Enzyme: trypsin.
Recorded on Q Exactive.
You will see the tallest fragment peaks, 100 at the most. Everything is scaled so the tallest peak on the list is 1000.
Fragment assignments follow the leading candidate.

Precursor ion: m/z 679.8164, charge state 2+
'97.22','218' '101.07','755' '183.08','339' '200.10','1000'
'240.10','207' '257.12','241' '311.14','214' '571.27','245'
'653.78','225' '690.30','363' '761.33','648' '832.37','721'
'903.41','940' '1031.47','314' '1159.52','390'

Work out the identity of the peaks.
690.30 [y5]; 761.33 [y6]; 832.37 [y7]; 903.41 [y8]; 1031.47 [y9]; 1159.52 [y10]; 200.10 [b2]; 571.27 [y10-H2O 2+]; 183.08 [b2-NH3]; 311.14 [b3-NH3]; 101.07 [immonium Q]

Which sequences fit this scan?
AQQQAAAEEQER, 99%